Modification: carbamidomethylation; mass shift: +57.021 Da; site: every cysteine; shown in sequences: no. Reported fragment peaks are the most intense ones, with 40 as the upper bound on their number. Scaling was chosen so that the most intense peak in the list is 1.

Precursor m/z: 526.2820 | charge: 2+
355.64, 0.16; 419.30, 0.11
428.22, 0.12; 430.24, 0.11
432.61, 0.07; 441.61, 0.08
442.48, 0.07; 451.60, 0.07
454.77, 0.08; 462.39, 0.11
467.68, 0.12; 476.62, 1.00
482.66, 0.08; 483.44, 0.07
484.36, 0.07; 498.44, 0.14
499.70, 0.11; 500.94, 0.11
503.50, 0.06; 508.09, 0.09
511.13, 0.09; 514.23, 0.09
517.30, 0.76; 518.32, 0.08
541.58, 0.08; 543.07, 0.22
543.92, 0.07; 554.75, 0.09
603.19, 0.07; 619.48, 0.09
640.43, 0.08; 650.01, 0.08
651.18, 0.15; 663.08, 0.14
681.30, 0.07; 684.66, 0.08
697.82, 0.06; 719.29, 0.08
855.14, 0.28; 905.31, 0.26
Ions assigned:
ion	m/z
y(4)	511.13
y(7)	855.14
y(7)++	428.22
y(8)++	476.62
b(8)	905.31
prec-H2O++	517.30
Likeliest peptide: VPSQENLHK
ID confidence: confident
Other contenders: none
Modifications: none
Chemical formula: C45H74N14O15
Calculated monoisotopic mass: 1050.5458 Da
Cleavages seen: 4 of 8
Protein: Farnesyl diphosphate synthase (C8U37_10991, A0A2T5IKH7)
Position in protein: 26-34
Precursor neutral mass: 1050.549 Da

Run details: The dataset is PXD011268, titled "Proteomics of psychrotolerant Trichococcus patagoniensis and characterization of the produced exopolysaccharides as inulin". Origin (species): Trichococcus patagoniensis. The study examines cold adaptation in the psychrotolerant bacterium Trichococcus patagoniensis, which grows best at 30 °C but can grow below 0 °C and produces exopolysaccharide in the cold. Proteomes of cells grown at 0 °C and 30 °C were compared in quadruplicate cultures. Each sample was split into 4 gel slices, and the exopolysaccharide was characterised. Sample conditions: strain: DSM 18806T; material: cells; treatment: growth at 30 °C; extract: French press lysate, in-gel tryptic digest; fraction: gel slice c. The protease here was trypsin. Data were collected with CID fragmentation on LTQ Orbitrap. MS2 resolution: low (0.5 m/z tolerance).